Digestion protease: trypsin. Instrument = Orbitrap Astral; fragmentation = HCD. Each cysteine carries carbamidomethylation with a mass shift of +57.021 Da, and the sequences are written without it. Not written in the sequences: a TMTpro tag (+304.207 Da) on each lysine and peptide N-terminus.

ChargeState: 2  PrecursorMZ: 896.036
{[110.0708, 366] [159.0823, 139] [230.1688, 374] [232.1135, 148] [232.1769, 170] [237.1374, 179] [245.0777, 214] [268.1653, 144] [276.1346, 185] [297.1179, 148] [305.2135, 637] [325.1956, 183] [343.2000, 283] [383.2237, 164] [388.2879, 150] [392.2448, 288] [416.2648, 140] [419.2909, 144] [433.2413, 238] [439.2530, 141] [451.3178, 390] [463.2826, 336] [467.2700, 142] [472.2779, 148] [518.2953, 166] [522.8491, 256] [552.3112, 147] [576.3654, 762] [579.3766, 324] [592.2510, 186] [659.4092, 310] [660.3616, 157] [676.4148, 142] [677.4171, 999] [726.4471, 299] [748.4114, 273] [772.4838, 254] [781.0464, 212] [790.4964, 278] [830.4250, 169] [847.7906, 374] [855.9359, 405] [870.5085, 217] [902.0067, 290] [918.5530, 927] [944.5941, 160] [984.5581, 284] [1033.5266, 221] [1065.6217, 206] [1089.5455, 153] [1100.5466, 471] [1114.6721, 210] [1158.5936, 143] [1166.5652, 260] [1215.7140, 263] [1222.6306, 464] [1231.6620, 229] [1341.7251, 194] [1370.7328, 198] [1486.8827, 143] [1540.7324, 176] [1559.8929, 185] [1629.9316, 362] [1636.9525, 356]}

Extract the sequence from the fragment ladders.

For precursor m/z 896.036 and charge 2+: neutral mass 1790.057 Da.

y series read C-terminus first; origin at water plus a proton (19.018):
y1 451.3178: +432.3000 = K(+304.21)
y2 579.3766: +128.0588 = Q
y3 726.4471: +147.0705 = F
Remainder from the last y ion to MH+: 1064.62 = residues not identified by this step

b ladder as read from the N-terminus, with a proton (1.007) as the base:
b1 392.2448: +391.2375 = S with the terminal +304.21
b2 463.2826: +71.0378 = A
b3 576.3654: +113.0828 = L/I
b4 677.4171: +101.0517 = T
b5 790.4964: +113.0793 = L/I
b6 918.5530: +128.0566 = Q
b7 1065.6217: +147.0687 = F
From the last b ion up to MH+ less water: 707.43 = residues not identified by this step

It matches SALTIQFFQK, which is 1790.059 Da by calculation. The steps do not tell L from I, so the letters chosen there are not shown by the ladders.

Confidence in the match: 99%
Labelled peaks: 305.2135 is cleaved tag | 392.2448 is b1 | 451.3178 is y1 | 463.2826 is b2 | 576.3654 is b3 | 579.3766 is y2 | 659.4092 is b4-H2O | 677.4171 is b4 | 726.4471 is y3 | 772.4838 is b5-H2O | 790.4964 is b5 | 918.5530 is b6 | 1065.6217 is b7